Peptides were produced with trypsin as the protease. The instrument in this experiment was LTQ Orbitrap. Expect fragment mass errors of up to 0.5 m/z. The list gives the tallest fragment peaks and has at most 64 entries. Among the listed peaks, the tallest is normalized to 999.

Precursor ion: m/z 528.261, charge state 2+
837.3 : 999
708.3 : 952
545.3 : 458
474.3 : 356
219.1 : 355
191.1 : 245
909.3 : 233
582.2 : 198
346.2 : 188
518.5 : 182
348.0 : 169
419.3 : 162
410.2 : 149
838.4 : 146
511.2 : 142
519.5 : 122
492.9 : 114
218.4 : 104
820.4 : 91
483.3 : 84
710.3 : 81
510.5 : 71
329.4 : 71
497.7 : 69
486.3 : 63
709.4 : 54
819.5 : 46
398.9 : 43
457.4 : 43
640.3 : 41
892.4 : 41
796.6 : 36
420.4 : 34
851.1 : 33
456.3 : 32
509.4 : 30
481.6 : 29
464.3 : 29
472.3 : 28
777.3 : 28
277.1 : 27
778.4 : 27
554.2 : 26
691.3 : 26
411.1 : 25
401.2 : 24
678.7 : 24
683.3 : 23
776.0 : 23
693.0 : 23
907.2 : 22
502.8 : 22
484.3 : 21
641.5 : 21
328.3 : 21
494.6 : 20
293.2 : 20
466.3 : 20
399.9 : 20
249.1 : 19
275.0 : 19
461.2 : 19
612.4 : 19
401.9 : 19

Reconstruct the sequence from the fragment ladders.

With a charge of 2+, the precursor at m/z 528.261 amounts to 1054.507 Da as a neutral molecule.

From the C-terminus, the y series, with water plus one proton (19.018) as its origin:
y? 346.2: +327.2 = an unassigned stretch
y? 474.3: +128.1 = K/Q
y? 545.3: +71.0 = A
y? 708.3: +163.0 = Y
y? 837.3: +129.0 = E
From the last y ion to the whole peptide (MH+): 218.2 = tentatively A + F, or A + M(+15.99), or M + S, order unknown

b-ion ladder, read starting at the N-terminus, from a single proton (1.007):
b2 219.1: +218.1 = tentatively A + F, or A + M(+15.99), or M + S, order unknown
b3 348.0: +128.9 = E
b4 511.2: +163.2 = Y
b5 582.2: +71.0 = A
b6 710.3: +128.1 = K/Q
b7 838.4: +128.1 = K/Q
b8 909.3: +70.9 = A
Last b -> MH+ - H2O (whole peptide): 128.2 = K/Q

These steps get as far as [218.1 Da]EYA(K/Q)(K/Q)A(K/Q), leaving the gaps open.

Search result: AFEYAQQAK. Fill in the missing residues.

AF accounts for the 218.1 gap (calc. 218.106).
Its calculated mass is 1054.508 Da, and the precursor gives 1054.507.

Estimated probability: 0.99
Labelled peaks: {"191.1": "a2", "219.1": "b2", "346.2": "y3", "348.0": "b3", "410.2": "y7-H2O^2", "419.3": "y7^2", "474.3": "y4", "483.3": "a4", "492.9": "y8^2", "511.2": "b4", "545.3": "y5", "582.2": "b5", "691.3": "y6-NH3", "708.3": "y6", "709.4": "y6 isotope", "710.3": "b6", "820.4": "b7-H2O or y7-NH3", "837.3": "y7", "838.4": "b7", "892.4": "b8-NH3", "909.3": "b8"}